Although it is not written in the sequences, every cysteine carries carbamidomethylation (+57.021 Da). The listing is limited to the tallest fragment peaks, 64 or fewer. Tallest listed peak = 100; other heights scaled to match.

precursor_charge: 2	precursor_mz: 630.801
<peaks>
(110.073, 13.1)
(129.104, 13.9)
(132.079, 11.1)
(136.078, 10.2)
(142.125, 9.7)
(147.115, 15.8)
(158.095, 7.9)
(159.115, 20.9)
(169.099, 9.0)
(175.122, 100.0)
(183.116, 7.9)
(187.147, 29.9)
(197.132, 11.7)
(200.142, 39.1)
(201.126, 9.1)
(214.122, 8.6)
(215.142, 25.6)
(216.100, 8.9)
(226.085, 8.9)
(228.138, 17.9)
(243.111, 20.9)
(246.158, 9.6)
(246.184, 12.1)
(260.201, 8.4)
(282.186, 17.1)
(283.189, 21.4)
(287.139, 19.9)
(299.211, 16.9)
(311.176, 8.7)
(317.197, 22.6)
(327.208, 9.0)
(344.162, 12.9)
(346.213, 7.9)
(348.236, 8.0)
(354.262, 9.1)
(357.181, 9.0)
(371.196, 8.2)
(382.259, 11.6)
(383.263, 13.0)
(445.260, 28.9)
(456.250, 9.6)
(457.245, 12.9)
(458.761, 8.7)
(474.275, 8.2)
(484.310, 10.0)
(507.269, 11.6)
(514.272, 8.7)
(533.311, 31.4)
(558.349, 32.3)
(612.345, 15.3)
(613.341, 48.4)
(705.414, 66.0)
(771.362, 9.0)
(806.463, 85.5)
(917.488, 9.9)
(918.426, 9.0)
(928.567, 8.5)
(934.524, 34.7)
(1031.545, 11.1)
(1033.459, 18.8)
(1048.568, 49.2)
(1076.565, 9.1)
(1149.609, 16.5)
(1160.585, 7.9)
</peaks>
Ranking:
  NLDFSYTSGEK, highly likely
Elemental formula: C55H81N13O21 | Matched intensity: 11% | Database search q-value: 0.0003 | Residues the ladder does not order: N1-L2, S5-E10
Fragment matches: {"a2+": 200.142, "y9+": 1033.459, "b2+": 228.138, "y1+": 147.115, "y1-H2O+": 129.104, "Y immonium": 136.078, "y7+": 771.362, "y8+": 918.426}

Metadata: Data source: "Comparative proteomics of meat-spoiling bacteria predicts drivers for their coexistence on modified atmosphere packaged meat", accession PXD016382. Sample conditions: material: bacterial cells; medium: meat simulation medium; time: exponential growth phase. The enzyme used for digestion was trypsin. The instrument was Q Exactive HF-X, and the fragmentation method was HCD.